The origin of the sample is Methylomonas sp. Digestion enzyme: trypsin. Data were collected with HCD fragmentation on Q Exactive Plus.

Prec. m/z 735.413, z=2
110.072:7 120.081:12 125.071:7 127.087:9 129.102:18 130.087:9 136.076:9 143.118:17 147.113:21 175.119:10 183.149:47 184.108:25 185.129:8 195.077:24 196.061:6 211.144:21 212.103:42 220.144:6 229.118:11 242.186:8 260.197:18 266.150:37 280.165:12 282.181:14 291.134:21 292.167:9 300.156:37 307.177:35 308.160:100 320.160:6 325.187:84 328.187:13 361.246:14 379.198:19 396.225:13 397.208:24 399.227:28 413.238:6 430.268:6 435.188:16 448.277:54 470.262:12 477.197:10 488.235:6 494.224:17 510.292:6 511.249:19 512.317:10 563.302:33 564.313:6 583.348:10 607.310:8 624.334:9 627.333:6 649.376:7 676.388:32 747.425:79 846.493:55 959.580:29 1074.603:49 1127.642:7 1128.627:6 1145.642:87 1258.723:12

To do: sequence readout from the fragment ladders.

The neutral mass of the precursor (m/z 735.413, 2+) is 1468.811 Da.

The y ions, taken from the C-terminus, build up from water plus a proton (19.018):
y1 147.113: +128.095 = K
y2 260.197: +113.084 = L/I
y3 361.246: +101.049 = T
y4 448.277: +87.031 = S
y5 563.302: +115.025 = D
y6 676.388: +113.086 = L/I
y7 747.425: +71.037 = A
y8 846.493: +99.068 = V
y9 959.580: +113.087 = L/I
y10 1074.603: +115.023 = D
y11 1145.642: +71.039 = A
y12 1258.723: +113.081 = L/I
Gap from the last y ion to MH+: 211.10 = a mass that would fit N + P

Beginning at a proton (1.007), read the b ions from the N-terminus:
b2 212.103: +211.096 = a mass that would fit N + P
b3 325.187: +113.084 = L/I
b4 396.225: +71.038 = A
b5 511.249: +115.024 = D
b6 624.334: +113.085 = L/I

Partial sequence: <211.096>LADLVALDSTLK. Mass does not tell L from I, so L stands for either.

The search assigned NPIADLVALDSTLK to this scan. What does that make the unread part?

- NP: calculated 211.096, observed 211.096
Its calculated mass is 1468.814 Da, and the precursor gives 1468.811.

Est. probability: 0.99
Ions assigned:
| m/z | ion |
|---|---|
| 308.160 | b3-NH3 |
| 1145.642 | y11 |
| 325.187 | b3 |
| 747.425 | y7 |
| 846.493 | y8 |
| 448.277 | y4 |
| 1074.603 | y10 |
| 183.149 | int. PI-CO |
| 212.103 | b2 |
| 300.156 | int. IAD |
| 307.177 | b3-H2O |
| 563.302 | y5 |
| 676.388 | y6 |
| 959.580 | y9 |
| 184.108 | a2 |
| 397.208 | int. PIAD |
| 195.077 | b2-NH3 |
| 147.113 | y1 |
| 211.144 | int. PI |
| 511.249 | b5 |
| 379.198 | b4-NH3 |
| 260.197 | y2 |
| 129.102 | y1-H2O |
| 494.224 | b5-NH3 |
| 282.181 | int. PIA |
| 361.246 | y3 |
| 396.225 | b4 |
| 328.187 | int. DLV |
| 1258.723 | y12 |
| 229.118 | int. DL |
| 130.087 | y1-NH3 |
| 624.334 | b6 |
| 242.186 | y2-H2O |
| 185.129 | int. IA |
| 607.310 | b6-NH3 |
| 510.292 | int. PIADL |
| 430.268 | y4-H2O |
| 413.238 | int. IADL |